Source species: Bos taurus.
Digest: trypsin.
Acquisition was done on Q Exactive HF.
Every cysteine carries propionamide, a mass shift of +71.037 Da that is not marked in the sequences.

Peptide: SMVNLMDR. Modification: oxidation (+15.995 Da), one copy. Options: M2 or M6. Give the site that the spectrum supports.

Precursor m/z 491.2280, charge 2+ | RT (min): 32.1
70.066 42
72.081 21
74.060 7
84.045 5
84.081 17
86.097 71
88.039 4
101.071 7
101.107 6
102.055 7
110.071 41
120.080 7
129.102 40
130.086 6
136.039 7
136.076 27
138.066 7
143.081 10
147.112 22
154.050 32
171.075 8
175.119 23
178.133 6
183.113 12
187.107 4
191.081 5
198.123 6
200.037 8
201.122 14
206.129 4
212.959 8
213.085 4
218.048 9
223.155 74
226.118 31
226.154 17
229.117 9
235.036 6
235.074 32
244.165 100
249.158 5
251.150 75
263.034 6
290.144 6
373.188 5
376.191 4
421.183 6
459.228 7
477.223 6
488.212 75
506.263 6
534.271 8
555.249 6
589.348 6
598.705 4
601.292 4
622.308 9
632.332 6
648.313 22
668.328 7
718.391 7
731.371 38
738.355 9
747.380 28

The residue carrying it is M2: SM[Oxidation]VNLMDR. Supporting ion data: b2 at 235.074, y5 at 648.313 and y6 at 747.380. Fit: M2, not M6.

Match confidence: 99%
Identified fragments:
86.097  immonium L/I
235.074  b2
747.380  y6
175.119  y1
648.313  y5
72.081  immonium V
534.271  y4
171.075  b2-CH4SO
459.228  precursor-CH4SO²⁺
290.144  y2
421.183  y3
88.039  immonium D